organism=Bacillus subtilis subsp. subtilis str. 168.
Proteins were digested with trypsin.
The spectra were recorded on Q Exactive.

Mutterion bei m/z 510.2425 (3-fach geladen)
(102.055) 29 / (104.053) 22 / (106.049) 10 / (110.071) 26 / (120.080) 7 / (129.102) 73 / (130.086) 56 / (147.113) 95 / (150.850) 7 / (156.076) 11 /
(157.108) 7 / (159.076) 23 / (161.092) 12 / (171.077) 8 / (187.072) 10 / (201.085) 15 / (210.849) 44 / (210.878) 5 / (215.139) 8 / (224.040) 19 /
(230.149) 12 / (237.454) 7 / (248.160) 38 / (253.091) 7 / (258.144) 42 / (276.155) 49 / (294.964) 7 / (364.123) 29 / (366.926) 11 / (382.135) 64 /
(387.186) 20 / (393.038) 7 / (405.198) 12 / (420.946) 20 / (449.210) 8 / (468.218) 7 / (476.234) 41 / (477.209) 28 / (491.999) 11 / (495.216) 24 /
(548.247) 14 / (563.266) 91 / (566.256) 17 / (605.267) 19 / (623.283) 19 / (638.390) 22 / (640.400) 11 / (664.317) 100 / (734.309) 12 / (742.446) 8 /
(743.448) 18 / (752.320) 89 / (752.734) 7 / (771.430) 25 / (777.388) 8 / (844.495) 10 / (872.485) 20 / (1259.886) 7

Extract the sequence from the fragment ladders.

The precursor's neutral mass is 1527.706 Da, given m/z 510.2425 and charge 3+.

Beginning at water plus a proton (19.018), read the y ions from the C-terminus:
y1 147.113: +128.095 = K
y2 276.155: +129.042 = E
y3 405.198: +129.043 = E
y4 476.234: +71.036 = A
y5 563.266: +87.032 = S
y6 664.317: +101.051 = T
From the last y ion to the whole peptide (MH+): 864.40 = an unresolved gap

b ions: N-terminus first, starting mass one proton (1.007):
b ion 382.135: +381.128 = an unresolved gap
b ion 495.216: +113.081 = L/I
b ion 566.256: +71.040 = A
b ion 623.283: +57.027 = G
b ion 752.320: +129.037 = E

The complement of y 664.317 lies 113.08 from b 752.320: L/I

That gives [gap 381.128]LAGELTSAEEK; these steps do not settle the rest. Read L as L or I.

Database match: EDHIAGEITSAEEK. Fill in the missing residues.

381.128 = EDH (calculated 381.128)
The peptide's calculated mass is 1527.705 Da.

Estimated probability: 99%
Peak annotations: 102.06 (a_1); 110.07 (immonium H); 129.10 (y_1-H2O); 130.09 (y_1-NH3); 147.11 (y_1); 159.08 (internal-SA); 187.07 (internal-GE); 201.09 (internal-AE); 215.14 (internal-IT); 253.09 (internal-DH); 258.14 (y_2-H2O); 276.16 (y_2); 364.12 (b_3-H2O); 382.14 (b_3); 387.19 (y_3-H2O); 405.20 (y_3); 476.23 (y_4); 477.21 (b_4-H2O); 495.22 (b_4); 548.25 (b_5-H2O); 563.27 (y_5); 566.26 (b_5); 605.27 (b_6-H2O); 623.28 (b_6); 664.32 (y_6); 734.31 (b_7-H2O); 752.32 (b_7)